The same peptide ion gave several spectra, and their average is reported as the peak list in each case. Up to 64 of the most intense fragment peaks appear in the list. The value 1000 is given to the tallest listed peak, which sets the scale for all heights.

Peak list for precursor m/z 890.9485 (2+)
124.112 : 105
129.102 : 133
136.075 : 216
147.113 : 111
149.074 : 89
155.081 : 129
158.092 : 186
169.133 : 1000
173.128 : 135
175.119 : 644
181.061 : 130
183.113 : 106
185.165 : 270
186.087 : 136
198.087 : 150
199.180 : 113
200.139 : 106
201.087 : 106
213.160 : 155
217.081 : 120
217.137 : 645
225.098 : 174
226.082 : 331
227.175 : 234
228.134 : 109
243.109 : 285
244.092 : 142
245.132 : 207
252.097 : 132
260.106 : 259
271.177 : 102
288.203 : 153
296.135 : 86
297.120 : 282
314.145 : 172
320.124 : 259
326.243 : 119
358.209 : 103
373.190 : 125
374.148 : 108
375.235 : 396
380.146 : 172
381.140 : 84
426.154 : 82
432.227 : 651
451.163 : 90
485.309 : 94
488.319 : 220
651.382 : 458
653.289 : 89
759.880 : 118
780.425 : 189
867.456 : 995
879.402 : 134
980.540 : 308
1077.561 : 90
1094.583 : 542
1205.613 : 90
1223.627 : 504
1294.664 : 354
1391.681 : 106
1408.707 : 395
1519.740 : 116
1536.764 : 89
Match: LMQNAENISEYLSLR (99%)
Matched intensity: 65%
Backbone bonds with an ion: 13 of 14
Identified fragments:
  175.119 y(1)
  288.203 y(2)
  375.235 y(3)
  488.319 y(4)
  651.382 y(5)
  780.425 y(6)
  867.456 y(7)
  980.540 y(8)
  1094.583 y(9)
  1223.627 y(10)
  1294.664 y(11)
  1408.707 y(12)
  1536.764 y(13)
  245.132 b(2)
  373.190 b(3)
  158.092 y(1)-NH3
  271.177 y(2)-NH3
  358.209 y(3)-NH3
  1077.561 y(9)-NH3
  1205.613 y(10)-H2O
  1391.681 y(12)-NH3
  1519.740 y(13)-NH3
  759.880 y(13)-H2O^2
  217.137 a(2)
  186.087 int. NA
  200.139 int. NI-CO
  201.087 int. AE
  217.081 int. SE
  226.082 int. EN-H2O
  228.134 int. NI
  243.109 int. QN
  244.092 int. EN
  260.106 int. MQ
  314.145 int. QNA
  374.148 int. MQN
  380.146 int. SEY
  136.075 imm. Y

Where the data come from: Organism: Escherichia coli. MS2 fragmentation method: HCD.